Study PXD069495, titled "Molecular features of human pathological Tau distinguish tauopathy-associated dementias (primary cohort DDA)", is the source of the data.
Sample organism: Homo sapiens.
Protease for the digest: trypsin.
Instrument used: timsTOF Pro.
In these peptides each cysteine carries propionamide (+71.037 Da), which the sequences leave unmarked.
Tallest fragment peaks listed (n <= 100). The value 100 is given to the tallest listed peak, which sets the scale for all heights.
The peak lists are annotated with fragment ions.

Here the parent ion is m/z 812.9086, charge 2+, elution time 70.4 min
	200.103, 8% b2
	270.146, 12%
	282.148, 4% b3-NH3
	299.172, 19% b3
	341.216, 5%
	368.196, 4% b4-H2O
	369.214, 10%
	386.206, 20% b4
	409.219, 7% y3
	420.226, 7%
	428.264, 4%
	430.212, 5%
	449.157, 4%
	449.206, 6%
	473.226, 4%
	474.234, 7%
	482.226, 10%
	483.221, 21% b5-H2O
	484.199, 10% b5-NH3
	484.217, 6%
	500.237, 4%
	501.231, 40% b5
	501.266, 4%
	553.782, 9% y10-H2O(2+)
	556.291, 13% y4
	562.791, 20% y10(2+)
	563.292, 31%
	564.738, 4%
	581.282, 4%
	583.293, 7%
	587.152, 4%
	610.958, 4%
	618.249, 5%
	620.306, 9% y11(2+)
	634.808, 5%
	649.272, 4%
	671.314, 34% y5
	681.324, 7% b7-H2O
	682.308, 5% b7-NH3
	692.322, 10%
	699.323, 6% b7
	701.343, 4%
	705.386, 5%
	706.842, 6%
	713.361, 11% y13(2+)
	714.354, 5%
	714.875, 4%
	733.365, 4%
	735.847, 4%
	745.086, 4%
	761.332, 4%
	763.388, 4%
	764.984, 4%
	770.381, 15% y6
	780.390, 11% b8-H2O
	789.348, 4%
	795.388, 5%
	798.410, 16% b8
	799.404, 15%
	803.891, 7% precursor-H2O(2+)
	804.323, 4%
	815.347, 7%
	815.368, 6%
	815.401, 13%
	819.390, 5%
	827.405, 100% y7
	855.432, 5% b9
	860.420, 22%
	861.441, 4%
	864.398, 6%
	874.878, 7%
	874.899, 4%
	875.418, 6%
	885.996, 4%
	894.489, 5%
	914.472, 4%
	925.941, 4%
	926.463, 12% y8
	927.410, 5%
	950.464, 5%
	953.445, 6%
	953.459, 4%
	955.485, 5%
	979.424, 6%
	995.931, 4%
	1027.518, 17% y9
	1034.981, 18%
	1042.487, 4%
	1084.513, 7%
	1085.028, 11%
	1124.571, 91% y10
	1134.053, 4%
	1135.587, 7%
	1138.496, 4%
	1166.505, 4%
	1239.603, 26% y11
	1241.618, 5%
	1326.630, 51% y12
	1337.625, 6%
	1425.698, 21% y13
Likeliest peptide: AQVSDPTVGVDFFSR 99%
Mods: none | Chemical formula: C72H109N19O24 | Error: +8.2 ppm | Explained intensity: 58% | Backbone bonds with an ion: 11 of 14 | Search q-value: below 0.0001 | Protein: Ras-related protein Rab-39B (RAB39B, Q96DA2) | Location: 34-48 | Taxon: Homo sapiens | Neutral mass: 1623.803 Da | Specificity: one end was not made by the enzyme